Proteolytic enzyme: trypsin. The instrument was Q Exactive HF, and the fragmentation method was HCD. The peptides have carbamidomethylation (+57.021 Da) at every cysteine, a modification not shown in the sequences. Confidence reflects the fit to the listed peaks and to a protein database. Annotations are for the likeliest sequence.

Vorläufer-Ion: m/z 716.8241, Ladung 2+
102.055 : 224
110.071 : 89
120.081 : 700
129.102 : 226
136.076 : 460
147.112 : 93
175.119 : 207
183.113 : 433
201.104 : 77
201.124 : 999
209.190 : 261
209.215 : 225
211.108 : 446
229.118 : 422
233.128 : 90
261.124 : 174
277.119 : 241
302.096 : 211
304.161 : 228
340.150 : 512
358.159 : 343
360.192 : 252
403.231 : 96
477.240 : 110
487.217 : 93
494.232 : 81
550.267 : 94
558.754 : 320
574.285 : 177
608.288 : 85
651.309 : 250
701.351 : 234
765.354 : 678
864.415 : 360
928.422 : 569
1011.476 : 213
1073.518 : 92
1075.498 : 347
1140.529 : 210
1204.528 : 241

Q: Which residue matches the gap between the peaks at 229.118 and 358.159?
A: The observed gap, 129.041, agrees with the residue mass of glutamate (E), 129.043.

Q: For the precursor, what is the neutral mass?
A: The calculation (m/z − 1.00728) × 2 returns 1431.634 Da.

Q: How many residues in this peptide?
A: It has 11 residues.

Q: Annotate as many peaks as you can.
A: 201.124 is a_2 | 120.081 is F immonium | 765.354 is y_6 | 928.422 is y_7 | 340.150 is b_3-H2O | 136.076 is Y immonium | 211.108 is b_2-H2O | 229.118 is b_2 | 864.415 is y_7-CH4SO | 1075.498 is y_8 | 358.159 is b_3 | 651.309 is y_5 | 277.119 is int EF | 1204.528 is y_9 | 304.161 is y_2 | 102.055 is a_1 | 1140.529 is y_9-CH4SO | 175.119 is y_1 | 403.231 is y_3 | 550.267 is y_4 | 487.217 is b_4-H2O

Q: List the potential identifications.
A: EVEFYNTM(+15.99)VER - 0.99

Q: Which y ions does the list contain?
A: y1, y2, y3, y4, y5, y6, y7, y8 and y9.

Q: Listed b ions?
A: b2 and b3.